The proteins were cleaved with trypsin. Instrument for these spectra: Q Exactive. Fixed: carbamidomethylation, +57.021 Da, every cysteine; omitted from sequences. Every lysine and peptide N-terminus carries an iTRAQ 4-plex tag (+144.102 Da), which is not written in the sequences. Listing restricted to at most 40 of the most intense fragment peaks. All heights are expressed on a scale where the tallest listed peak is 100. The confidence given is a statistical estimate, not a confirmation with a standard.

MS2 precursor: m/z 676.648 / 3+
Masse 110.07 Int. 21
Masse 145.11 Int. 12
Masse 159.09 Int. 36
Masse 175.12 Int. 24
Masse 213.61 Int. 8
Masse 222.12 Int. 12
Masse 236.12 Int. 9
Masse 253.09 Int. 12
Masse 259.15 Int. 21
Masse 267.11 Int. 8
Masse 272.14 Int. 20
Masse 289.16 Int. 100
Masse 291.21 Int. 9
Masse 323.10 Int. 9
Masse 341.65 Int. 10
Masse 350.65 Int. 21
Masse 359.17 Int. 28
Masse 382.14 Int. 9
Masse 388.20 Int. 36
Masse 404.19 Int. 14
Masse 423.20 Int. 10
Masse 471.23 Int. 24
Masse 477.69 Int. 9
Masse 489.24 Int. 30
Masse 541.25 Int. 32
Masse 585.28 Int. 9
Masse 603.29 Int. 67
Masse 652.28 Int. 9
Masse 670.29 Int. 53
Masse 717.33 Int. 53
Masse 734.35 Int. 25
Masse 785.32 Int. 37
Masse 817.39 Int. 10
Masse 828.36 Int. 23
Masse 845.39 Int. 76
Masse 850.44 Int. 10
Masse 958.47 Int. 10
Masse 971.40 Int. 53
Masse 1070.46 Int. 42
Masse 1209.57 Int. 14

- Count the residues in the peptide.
  It contains 15 residues.

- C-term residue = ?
  R (arginine).

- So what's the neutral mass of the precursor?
  2026.922 Da, found by subtracting 1.00728 from the m/z and multiplying the difference by 3.

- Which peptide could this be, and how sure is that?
  NETNNQIVWDEHDNR - 99%

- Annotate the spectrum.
  110.07 imm. H | 145.11 tag ion | 159.09 imm. W | 175.12 y1 | 253.09 HD internal | 259.15 b1 | 267.11 EH internal | 272.14 y2-NH3 | 289.16 y2 | 382.14 DEH internal | 388.20 b2 | 404.19 y3 | 471.23 b3-H2O | 477.69 y7-NH3++ | 489.24 b3 | 541.25 y4 | 585.28 b4-H2O | 603.29 b4 | 652.28 y5-H2O | 670.29 y5 | 717.33 b5 | 785.32 y6 | 817.39 a6 | 828.36 b6-NH3 | 845.39 b6 | 958.47 b7 | 971.40 y7 | 1070.46 y8